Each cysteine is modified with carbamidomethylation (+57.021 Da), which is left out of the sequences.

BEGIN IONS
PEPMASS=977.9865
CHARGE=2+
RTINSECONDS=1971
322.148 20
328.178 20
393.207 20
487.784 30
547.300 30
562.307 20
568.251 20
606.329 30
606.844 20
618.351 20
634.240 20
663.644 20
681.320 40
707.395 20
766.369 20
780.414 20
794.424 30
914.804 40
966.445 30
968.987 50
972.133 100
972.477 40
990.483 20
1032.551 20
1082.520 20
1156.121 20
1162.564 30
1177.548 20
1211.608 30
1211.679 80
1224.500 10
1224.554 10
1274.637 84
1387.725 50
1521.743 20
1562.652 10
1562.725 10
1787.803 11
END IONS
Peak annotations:
y5	547.30
b5	568.25
y6	618.35
b6	681.32
b7	794.42
precursor-H2O^2	968.99
b11	1224.55
y12	1274.64
y13	1387.73
b14	1521.74
Ranked matches:
1. SYAVM[+15.9949]ILEDEGIAITADK (likely, 80%)
Precursor neutral mass: 1953.958 Da

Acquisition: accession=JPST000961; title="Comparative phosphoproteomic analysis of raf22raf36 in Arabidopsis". Sample: Arabidopsis thaliana. The study examines how the Raf-like kinases Raf36 and Raf22, which act downstream of SnRK2 kinases, shape abscisic acid (ABA) signalling in Arabidopsis. Phosphoproteomes of wild-type and raf22raf36-1 double mutant plants were compared to find proteins phosphorylated downstream of these kinases. Protease used: trypsin. Measured on TripleTOF 5600.